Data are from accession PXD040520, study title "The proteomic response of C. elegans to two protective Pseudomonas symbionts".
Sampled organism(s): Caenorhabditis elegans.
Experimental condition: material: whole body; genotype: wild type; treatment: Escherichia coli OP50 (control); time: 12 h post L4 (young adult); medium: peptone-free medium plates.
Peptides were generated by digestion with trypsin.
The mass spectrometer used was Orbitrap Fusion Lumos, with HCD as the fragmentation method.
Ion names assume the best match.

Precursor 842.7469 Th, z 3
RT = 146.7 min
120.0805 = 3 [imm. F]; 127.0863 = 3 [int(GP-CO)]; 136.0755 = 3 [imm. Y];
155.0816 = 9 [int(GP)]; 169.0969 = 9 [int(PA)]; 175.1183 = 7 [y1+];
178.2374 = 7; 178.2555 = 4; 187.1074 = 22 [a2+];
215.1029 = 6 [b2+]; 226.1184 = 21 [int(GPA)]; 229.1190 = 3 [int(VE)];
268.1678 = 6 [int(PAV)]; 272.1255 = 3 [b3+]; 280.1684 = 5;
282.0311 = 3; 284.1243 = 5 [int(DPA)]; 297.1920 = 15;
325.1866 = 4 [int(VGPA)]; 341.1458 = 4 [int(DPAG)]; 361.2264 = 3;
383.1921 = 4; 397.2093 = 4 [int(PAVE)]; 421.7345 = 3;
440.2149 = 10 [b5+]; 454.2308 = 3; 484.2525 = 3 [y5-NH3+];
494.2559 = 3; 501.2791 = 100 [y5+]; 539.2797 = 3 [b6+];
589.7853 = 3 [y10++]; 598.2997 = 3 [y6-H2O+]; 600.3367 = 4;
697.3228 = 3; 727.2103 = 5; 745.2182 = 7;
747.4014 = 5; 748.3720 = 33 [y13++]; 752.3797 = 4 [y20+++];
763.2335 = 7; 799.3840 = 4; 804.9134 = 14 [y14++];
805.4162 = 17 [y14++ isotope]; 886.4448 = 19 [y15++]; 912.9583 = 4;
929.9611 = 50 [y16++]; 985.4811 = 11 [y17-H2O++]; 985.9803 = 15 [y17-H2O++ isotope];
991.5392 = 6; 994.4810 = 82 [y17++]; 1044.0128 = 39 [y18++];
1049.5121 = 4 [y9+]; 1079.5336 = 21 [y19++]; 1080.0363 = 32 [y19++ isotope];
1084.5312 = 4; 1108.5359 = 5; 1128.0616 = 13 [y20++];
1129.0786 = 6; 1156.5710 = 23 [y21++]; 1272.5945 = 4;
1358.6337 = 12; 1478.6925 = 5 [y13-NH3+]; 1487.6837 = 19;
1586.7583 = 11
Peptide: DVGPAVESYIGFIENYRDPAGTR (prob. 99%)
Mods: none | Formula: C112H168N30O37 | Calculated monoisotopic mass: 2525.2187 Da | Precursor mass error: +0.1 ppm | Bond coverage: 13 of 22 | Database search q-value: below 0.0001 | Protein match: Dipeptidyl peptidase 3 (dpt-1, G5ECW7) | Position in protein: 332-354 | Protein's organism: Caenorhabditis elegans